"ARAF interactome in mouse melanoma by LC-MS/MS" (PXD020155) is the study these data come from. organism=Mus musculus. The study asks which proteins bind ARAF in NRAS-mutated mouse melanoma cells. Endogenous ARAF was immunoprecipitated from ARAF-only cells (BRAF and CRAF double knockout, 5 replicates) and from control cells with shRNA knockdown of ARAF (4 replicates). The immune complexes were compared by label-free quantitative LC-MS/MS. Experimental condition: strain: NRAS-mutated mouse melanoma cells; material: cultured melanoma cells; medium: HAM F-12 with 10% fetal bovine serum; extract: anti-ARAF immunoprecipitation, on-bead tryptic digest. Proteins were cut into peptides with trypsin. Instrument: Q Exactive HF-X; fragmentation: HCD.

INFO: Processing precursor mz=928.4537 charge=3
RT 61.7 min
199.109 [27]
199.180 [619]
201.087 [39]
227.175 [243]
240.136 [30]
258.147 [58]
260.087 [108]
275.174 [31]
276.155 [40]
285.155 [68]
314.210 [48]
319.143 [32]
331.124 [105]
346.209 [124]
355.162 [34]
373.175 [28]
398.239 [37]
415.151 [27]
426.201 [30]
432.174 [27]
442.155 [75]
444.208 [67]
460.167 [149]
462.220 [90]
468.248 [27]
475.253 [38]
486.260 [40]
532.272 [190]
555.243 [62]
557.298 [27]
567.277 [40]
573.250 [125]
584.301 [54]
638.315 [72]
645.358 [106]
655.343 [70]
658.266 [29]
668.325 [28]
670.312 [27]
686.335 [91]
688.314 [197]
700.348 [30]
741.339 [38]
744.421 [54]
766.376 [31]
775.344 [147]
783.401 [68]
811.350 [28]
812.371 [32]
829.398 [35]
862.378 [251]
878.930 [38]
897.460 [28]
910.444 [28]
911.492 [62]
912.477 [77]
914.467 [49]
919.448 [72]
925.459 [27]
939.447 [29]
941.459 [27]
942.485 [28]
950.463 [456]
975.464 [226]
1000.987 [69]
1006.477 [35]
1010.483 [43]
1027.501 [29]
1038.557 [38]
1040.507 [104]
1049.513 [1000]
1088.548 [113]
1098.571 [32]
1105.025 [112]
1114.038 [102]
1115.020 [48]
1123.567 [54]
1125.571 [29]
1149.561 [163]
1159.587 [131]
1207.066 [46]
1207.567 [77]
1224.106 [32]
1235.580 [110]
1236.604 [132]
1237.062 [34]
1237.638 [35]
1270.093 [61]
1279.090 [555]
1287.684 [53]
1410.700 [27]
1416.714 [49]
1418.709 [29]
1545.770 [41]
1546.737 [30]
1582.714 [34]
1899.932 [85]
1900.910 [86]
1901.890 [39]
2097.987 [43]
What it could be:
  LISGDAEPTPEQEEKALLSSPEGEEK (confidence 99%)
Mods: none; Elemental formula: C118H191N29O48; Monoisotopic mass: 2782.3396 Da; Precursor mass error: -0.1 ppm; Backbone bonds with an ion: 19 of 25; From protein: E3 ubiquitin-protein ligase MYCBP2 (Mycbp2, Q7TPH6); Residues: 3984-4009; Precursor neutral mass: 2782.339 Da
Peak annotations: 276.155 y2; 462.220 y4; 688.314 y6; 775.344 y7; 862.378 y8; 975.464 y9; 1088.548 y10; 1159.587 y11; 1287.684 y12; 1416.714 y13; 1545.770 y14; 1899.932 y17; 950.463 y17++; 1000.987 y18++; 1049.513 y19++; 1114.038 y20++; 1149.561 y21++; 1207.066 y22++; 1235.580 y23++; 1279.090 y24++; 227.175 b2; 314.210 b3; 486.260 b5; 557.298 b6; 686.335 b7; 258.147 y2-H2O; 444.208 y4-H2O; 573.250 y5-H2O; 670.312 y6-H2O; 700.348 y13-NH3++; 941.459 y17-H2O++; 1040.507 y19-H2O++; 1105.025 y20-H2O++; 1270.093 y24-H2O++; 468.248 b5-H2O; 668.325 b7-H2O; 199.180 a2; 199.109 int PT; 201.087 int AE; 260.087 int SGD; 331.124 int SGDA; 355.162 int PEQ; 373.175 int ISGD; 741.339 int PEQEEK; 1207.567 y22++ isotope